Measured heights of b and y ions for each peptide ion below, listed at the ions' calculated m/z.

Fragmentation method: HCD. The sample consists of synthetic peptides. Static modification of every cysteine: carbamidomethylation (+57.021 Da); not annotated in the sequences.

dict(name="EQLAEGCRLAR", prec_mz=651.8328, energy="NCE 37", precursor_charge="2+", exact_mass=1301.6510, ms2=[(175.119,810,"y1"),(246.156,140,"y2"),(258.108,1000,"b2"),(338.190,20,"y5++"),(359.240,190,"y3"),(366.700,660,"y6++"),(371.193,190,"b3"),(431.222,60,"y7++"),(442.230,50,"b4"),(466.740,110,"y8++"),(515.341,20,"y4"),(523.282,200,"y9++"),(571.272,30,"b5"),(587.311,480,"y10++"),(675.372,20,"y5"),(732.393,110,"y6"),(861.436,50,"y7"),(932.473,90,"y8"),(944.425,80,"b8"),(1045.557,60,"y9"),(1057.510,40,"b9"),(1128.547,130,"b10")])

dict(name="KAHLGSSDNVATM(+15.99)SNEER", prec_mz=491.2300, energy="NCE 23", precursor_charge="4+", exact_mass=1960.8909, ms2=[(175.119,100,"y1"),(304.162,125,"y2"),(317.643,25,"y5++"),(360.853,75,"b11+++"),(391.161,150,"y6++"),(394.535,100,"b12+++"),(398.701,75,"b8++"),(433.204,175,"y3"),(441.685,375,"y7++"),(443.547,25,"b13+++"),(455.723,975,"b9++"),(477.203,75,"y8++"),(505.257,1000,"b10++"),(540.775,525,"b11++"),(547.247,200,"y4"),(591.299,225,"b12++"),(596.600,75,"b17+++"),(634.279,675,"y5"),(781.315,300,"y6"),(882.362,500,"y7"),(910.438,125,"b9"),(953.399,100,"y8")])

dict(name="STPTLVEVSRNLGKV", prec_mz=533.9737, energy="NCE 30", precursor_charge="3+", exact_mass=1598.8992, ms2=[(118.086,116,"y1"),(189.087,275,"b2"),(246.181,58,"y2"),(303.203,58,"y3"),(387.235,29,"y7++"),(436.769,58,"y8++"),(501.291,101,"y9++"),(530.330,29,"y5"),(550.825,159,"y10++"),(599.340,29,"b6"),(607.367,319,"y11++"),(657.891,406,"y12++"),(706.417,1000,"y13++"),(773.463,72,"y7"),(872.531,58,"y8"),(1001.574,130,"y9"),(1100.642,72,"y10"),(1213.726,29,"y11")])

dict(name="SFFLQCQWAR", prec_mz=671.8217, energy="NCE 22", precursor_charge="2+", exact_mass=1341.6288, ms2=[(175.119,210,"y1"),(235.108,480,"b2"),(246.156,290,"y2"),(382.176,840,"b3"),(424.695,110,"y6++"),(432.235,210,"y3"),(481.237,140,"y7++"),(495.260,240,"b4"),(554.771,1000,"y8++"),(560.294,180,"y4"),(623.319,130,"b5"),(628.306,60,"y9++"),(720.325,670,"y5"),(848.383,860,"y6"),(911.408,60,"b7"),(961.467,650,"y7"),(1108.536,430,"y8"),(1168.524,60,"b9")])